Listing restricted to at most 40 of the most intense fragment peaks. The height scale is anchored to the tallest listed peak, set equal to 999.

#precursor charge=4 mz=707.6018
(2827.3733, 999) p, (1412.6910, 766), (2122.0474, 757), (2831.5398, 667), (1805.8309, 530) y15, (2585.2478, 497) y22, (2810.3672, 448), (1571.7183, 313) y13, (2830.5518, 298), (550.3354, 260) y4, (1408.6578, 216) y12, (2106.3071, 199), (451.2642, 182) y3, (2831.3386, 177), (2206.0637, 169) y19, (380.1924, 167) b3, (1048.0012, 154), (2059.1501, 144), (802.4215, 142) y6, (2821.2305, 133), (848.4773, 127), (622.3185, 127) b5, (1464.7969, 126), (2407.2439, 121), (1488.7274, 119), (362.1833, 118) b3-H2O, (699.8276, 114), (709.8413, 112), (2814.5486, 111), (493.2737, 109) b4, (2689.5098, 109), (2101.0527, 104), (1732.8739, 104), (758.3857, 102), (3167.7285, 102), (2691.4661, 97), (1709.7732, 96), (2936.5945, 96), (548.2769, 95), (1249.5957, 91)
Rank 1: ELHIEILSSPHYSANGNYDHVLYR
Probability correct: 0.90
Formula: C127H187N35O39 | Monoisotopic mass: 2826.3725 Da | Error: +2.0 ppm | Matched intensity: 41% | Backbone bonds with an ion: 10 of 23 | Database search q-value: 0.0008 | Taxon: Mus musculus | Measured neutral mass: 2826.378 Da | Residues the ladder does not order: E1-L2, I6-S9, P10-H11, S13-Y18, D19-H20, L22-R24

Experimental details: This one is from Mus musculus. Experimental condition: treatment: proximity-dependent biotinylation of Lima1 interactors; extract: anti-biotin antibody enrichment of biotinylated peptides. Digestion protease: trypsin. These spectra were measured on timsTOF Pro. Charge deconvolution was applied to those fragments whose charge was readable.